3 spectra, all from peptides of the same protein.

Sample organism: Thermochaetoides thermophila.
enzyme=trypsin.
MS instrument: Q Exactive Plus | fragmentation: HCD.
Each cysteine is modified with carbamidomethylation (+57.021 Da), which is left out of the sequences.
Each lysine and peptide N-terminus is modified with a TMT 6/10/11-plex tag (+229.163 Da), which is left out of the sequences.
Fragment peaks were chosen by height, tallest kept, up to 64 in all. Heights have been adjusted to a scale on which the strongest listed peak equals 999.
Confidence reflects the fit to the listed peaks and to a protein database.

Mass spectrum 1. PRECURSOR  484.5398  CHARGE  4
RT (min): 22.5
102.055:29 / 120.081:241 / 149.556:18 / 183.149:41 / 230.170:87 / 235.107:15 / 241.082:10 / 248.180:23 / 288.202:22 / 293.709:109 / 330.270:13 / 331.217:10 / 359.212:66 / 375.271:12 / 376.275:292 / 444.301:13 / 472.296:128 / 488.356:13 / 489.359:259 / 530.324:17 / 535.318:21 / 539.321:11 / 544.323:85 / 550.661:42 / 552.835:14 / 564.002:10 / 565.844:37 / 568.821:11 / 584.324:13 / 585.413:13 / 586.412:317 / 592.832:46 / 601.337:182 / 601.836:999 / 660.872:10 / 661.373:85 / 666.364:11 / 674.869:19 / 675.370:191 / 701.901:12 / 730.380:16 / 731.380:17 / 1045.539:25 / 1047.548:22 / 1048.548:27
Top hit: ELEEKDFPLK (99%)
Marked peaks: 102.055 Imm-E, 120.081 Imm-F, 230.170 cleaved tag, 293.709 y3²⁺, 331.217 a1, 359.212 b1, 376.275 y1, 444.301 a2, 472.296 b2, 489.359 y2, 535.318 b5-H2O²⁺, 544.323 b5²⁺, 586.412 y3, 592.832 b6-H2O²⁺, 601.337 b3, 601.836 b6²⁺, 666.364 b7-H2O²⁺, 675.370 b7²⁺, 730.380 b4, 731.380 int. EEKD

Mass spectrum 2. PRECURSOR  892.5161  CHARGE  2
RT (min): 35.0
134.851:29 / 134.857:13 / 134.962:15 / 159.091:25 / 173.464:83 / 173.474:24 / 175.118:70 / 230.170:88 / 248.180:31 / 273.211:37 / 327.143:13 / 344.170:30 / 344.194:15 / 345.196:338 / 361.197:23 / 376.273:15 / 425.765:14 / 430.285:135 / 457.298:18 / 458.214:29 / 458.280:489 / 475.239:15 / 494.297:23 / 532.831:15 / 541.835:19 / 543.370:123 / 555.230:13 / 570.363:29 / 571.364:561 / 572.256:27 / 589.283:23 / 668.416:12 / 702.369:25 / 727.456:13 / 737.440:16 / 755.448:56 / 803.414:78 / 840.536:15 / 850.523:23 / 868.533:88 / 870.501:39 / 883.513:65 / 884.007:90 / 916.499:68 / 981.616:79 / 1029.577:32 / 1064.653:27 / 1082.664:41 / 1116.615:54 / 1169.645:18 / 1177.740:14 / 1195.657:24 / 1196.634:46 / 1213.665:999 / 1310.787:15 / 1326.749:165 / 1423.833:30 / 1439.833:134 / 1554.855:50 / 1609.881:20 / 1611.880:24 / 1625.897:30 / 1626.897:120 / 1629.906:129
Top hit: DLLPSLLTLNNWR (99%)
Marked peaks: 159.091 Imm-W, 175.118 y1, 230.170 cleaved tag, 344.170 y2-NH3, 345.196 b1, 361.197 y2, 430.285 a2, 458.214 y3-NH3, 458.280 b2, 475.239 y3, 543.370 a3, 571.364 b3, 572.256 y4-NH3, 589.283 y4, 668.416 b4, 702.369 y5, 727.456 a5, 737.440 b5-H2O, 755.448 b5, 803.414 y6, 840.536 a6, 850.523 b6-H2O, 868.533 b6, 883.513 precursor-H2O²⁺, 884.007 precursor-NH3²⁺, 916.499 y7, 981.616 b7, 1029.577 y8, 1064.653 b8-H2O, 1082.664 b8, 1116.615 y9, 1177.740 b9-H2O, 1195.657 y10-H2O, 1196.634 y10-NH3, 1213.665 y10, 1326.749 y11, 1423.833 b11, 1439.833 y12

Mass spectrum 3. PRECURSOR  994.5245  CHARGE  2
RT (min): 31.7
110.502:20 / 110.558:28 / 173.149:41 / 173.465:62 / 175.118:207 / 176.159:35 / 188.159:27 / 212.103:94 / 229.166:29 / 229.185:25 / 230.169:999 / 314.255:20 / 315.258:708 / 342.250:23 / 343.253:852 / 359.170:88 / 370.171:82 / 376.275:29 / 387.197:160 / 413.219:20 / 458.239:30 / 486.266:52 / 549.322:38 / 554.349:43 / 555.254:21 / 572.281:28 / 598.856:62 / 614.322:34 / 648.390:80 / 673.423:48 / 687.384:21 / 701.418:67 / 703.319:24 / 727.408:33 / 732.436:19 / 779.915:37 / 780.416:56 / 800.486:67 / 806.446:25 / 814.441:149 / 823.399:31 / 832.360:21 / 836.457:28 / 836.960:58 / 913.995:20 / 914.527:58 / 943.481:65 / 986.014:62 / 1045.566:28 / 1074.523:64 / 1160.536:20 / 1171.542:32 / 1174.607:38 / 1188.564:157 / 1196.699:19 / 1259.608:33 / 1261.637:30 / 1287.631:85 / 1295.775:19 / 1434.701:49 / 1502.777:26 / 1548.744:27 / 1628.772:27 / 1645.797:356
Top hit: IPNFVNMESLQVPDR (99%)
Marked peaks: 175.118 y1, 212.103 int. PN, 230.169 cleaved tag, 315.258 a1, 343.253 b1, 359.170 int. PNF, 370.171 y3-NH3, 387.197 y3, 458.239 int. PNFV, 486.266 y4, 554.349 b3, 572.281 int. PNFVN, 614.322 y5, 673.423 a4, 701.418 b4, 703.319 int. PNFVNM, 727.408 y6, 800.486 b5, 814.441 y7, 823.399 y14²⁺, 914.527 b6, 943.481 y8, 986.014 precursor-NH3²⁺, 1045.566 b7, 1074.523 y9, 1171.542 y10-NH3, 1174.607 b8, 1188.564 y10, 1261.637 b9, 1287.631 y11, 1434.701 y12, 1502.777 b11, 1548.744 y13, 1628.772 y14-NH3, 1645.797 y14

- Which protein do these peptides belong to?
  Saccharopine dehydrogenase [NAD(+), L-lysine-forming] (CTHT_0060440, G0SF14, Chaetomium thermophilum).

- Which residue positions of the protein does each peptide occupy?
  ELEEKDFPLK (78-87), IPNFVNMESLQVPDR (273-287), DLLPSLLTLNNWR (354-366).

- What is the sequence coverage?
  The protein has 392 residues and they cover 38 of them (10%).